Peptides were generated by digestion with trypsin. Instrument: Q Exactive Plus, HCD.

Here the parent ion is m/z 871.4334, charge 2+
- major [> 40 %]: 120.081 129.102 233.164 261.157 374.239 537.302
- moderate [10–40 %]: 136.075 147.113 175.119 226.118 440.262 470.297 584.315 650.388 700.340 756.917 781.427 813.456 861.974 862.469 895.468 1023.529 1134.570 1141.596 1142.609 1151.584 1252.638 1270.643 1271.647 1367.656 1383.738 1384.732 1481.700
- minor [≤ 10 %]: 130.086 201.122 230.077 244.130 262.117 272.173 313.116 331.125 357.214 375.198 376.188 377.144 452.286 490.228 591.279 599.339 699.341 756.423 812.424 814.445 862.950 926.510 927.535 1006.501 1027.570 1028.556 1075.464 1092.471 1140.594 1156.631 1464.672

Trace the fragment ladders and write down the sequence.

For the precursor at m/z 871.4334 in charge state 2+, the neutral mass is 1740.852 Da.

Stepping through the y ions from the C-terminus, beginning from water plus a proton (19.018):
y1 147.113: +128.095 = K
y3 374.239: +227.126 = perhaps A + R, or L/I + N, or Q + V (order unknown)
y4 537.302: +163.063 = Y
y5 650.388: +113.086 = L/I
y6 781.427: +131.039 = M
y7 895.468: +114.041 = N
y8 1023.529: +128.061 = Q
y9 1151.584: +128.055 = Q
y10 1252.638: +101.054 = T
y11 1367.656: +115.018 = D
Spacing between the final y ion and MH+: 374.20 = residues not identified by this step

b series, reading in from the N-terminus, initial value a proton (1.007):
b2 261.157: +260.150 = perhaps F + L/I (order unknown)
b3 375.198: +114.041 = N
b4 490.228: +115.030 = D
b5 591.279: +101.051 = T
b 1092.471: +501.192 = residues not identified by this step
b 1481.700: +389.229 = residues not identified by this step
Delta (MH+ - H2O - last b): 242.15 = perhaps K + N (order unknown)

Between the cleavages of b 1481.700 and y 374.239, by the precursor mass: 113.07 = L/I
Between the cleavages of b 1481.700 and y 147.113, by the precursor mass: 114.05 = N

Reading, N- to C-terminus: [gap 260.150]NDTQQNMLYLNK (unresolved stretches are given as masses). Mass does not tell L from I, so L stands for either.

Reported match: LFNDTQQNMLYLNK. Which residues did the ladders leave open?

260.150 = LF (calculated 260.152)
Peptide mass: 1740.851 Da (calculated).

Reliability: 0.99
Identified fragments: 120.081 is immonium F, 129.102 is y1-18, 130.086 is y1-17, 136.075 is immonium Y, 147.113 is y1, 230.077 is internal ND, 233.164 is a2, 244.130 is y2-17, 261.157 is b2, 262.117 is internal FN, 313.116 is internal NDT-18, 331.125 is internal NDT, 357.214 is y3-17, 374.239 is y3, 375.198 is b3, 377.144 is internal FND, 490.228 is b4, 537.302 is y4, 591.279 is b5, 650.388 is y5, 781.427 is y6, 895.468 is y7, 1006.501 is y8-17, 1023.529 is y8, 1092.471 is b9, 1134.570 is y9-17, 1151.584 is y9, 1252.638 is y10, 1367.656 is y11, 1464.672 is b12-17, 1481.700 is b12
Likely interfering peptide: DLKLENTLLDGSPAPR, 2+, precursor 869.97. Ions: 175.119 is y1, 272.173 is y2, 440.262 is y4, 470.297 is b4, 584.315 is y6, 599.339 is b5, 699.341 is y7, 812.424 is y8, 1140.594 is y11